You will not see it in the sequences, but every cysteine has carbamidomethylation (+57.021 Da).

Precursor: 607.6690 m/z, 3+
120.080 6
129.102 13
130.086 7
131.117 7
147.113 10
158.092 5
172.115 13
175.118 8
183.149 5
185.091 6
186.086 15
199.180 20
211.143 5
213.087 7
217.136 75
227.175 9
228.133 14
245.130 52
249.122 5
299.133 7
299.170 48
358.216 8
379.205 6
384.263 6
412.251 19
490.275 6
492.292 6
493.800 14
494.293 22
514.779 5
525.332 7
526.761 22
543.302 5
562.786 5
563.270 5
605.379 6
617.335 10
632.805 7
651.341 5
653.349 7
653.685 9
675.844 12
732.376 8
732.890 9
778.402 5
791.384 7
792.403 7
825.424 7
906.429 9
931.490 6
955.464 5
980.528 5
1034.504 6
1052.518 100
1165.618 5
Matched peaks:
- y1-H2O, 129.102
- y1-NH3, 130.086
- y1, 147.113
- internal NA-CO, 158.092
- internal IP-CO, 183.149
- internal NA, 186.086
- internal LI-CO, 199.180
- internal IP, 211.143
- a2, 217.136
- internal LI, 227.175
- internal IN, 228.133
- b2, 245.130
- internal INA, 299.170
- b3, 358.216
- internal IINA, 412.251
- y9++, 526.761
- y5, 563.270
- y12++, 675.844
- y13++, 732.376
- y7, 792.403
- y8, 955.464
- y9-H2O, 1034.504
- y9, 1052.518
- y10, 1165.618
Call: MLIINAIPYTKEDTAK (0.90)
Modified residues: none
Monoisotopic mass: 1819.9754 Da
Cleavages seen: 9 of 15
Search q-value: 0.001
Organism: Caenorhabditis elegans

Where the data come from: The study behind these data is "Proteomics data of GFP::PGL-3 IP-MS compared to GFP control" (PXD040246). Origin (species): Caenorhabditis elegans. Digestion: trypsin. Instrument = Orbitrap Exploris 480; fragmentation = HCD.